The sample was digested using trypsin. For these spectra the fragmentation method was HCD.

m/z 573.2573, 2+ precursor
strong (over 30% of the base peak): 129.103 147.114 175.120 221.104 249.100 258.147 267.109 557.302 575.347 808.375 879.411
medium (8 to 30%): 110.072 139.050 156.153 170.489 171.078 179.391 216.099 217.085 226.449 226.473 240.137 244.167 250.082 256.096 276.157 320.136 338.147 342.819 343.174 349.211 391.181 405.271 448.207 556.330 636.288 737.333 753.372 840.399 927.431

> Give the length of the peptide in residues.
Residues: 11.

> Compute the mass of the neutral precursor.
A neutral mass of 1144.500 Da follows from (m/z − 1.00728) × 2.

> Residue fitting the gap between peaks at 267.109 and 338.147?
Spacing 71.038 -> alanine (A), residue mass 71.037.

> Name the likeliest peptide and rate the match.
#1 EHAATTSGDEK, probability 99%

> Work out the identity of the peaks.
147.114 is y1 | 276.157 is y2 | 391.181 is y3 | 448.207 is y4 | 636.288 is y6 | 737.333 is y7 | 808.375 is y8 | 879.411 is y9 | 267.109 is b2 | 338.147 is b3 | 129.103 is y1-H2O | 258.147 is y2-H2O | 249.100 is b2-H2O | 320.136 is b3-H2O | 110.072 is immonium H

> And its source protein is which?
argininosuccinate synthase (LOC123054635, A0A3B5Y2C2), residues 59 to 69; it is shared, with other genes numbering 2.